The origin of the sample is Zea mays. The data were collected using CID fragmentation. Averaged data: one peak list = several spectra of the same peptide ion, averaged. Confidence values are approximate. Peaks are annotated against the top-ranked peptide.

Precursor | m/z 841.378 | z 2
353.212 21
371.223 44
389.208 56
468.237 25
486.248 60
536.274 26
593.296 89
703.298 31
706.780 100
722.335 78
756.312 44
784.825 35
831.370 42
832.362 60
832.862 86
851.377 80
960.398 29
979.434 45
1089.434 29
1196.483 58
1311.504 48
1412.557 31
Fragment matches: y12^2 706.780, y5 593.296, prec-H2O^2 iso1 832.862, y7 851.377, y6 722.335, b5 486.248, prec-H2O^2 832.362, y10 1196.483, y3 389.208, y11 1311.504, y8 979.434, b4 371.223, y13^2 756.312, y14^2 784.825, b7 703.298, y12 1412.557, b10 1089.434, b9 960.398, y4 536.274, b5-H2O 468.237, b4-H2O 353.212
Sequence: LGVTDGC[Carbamidomethyl]QEEGFQNK [very high]
Calculated mass: 1680.7413 Da
Bonds covered: 11 of 14
Order not shown by the fragments: G6-C7, Q13-K15